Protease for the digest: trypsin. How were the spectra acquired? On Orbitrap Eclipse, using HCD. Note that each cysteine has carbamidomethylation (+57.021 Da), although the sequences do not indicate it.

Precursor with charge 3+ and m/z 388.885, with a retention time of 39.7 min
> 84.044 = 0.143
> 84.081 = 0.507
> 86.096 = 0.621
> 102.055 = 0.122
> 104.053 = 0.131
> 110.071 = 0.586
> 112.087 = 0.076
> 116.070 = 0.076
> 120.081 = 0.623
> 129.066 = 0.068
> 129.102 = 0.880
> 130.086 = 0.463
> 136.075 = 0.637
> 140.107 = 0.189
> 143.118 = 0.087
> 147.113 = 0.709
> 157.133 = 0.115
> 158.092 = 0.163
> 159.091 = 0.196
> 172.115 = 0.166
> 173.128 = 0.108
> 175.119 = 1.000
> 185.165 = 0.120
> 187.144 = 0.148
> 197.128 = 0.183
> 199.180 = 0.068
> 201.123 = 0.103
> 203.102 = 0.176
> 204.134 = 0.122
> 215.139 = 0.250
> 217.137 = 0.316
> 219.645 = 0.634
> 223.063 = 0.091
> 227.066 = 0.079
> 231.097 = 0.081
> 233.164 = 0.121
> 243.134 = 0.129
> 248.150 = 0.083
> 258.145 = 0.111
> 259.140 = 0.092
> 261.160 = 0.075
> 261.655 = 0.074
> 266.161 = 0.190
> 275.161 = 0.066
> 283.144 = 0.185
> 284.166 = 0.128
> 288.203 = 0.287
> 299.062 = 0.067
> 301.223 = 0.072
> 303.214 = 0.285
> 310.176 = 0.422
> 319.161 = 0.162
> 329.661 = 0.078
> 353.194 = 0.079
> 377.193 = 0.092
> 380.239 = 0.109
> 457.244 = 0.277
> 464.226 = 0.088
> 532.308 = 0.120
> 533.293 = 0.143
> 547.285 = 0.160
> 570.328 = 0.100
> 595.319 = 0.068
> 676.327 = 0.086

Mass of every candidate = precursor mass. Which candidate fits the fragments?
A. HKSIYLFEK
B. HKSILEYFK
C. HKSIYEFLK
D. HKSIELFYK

D, HKSIELFYK.

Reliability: 99%
Fragment assignments: 129.102 (y1-H2O+), 147.113 (y1+), 136.075 (imm(Y)), 120.081 (imm(F)), 86.096 (imm(L/I)), 110.071 (imm(H)), 84.081 (imm(K-NH3)), 130.086 (y1-NH3+), 310.176 (y2+), 457.244 (y3+), 266.161 (b2+), 84.044 (imm(E-H2O)), 102.055 (imm(E)), 570.328 (y4+), 248.150 (b2-H2O+), 353.194 (b3+), 595.319 (b5+)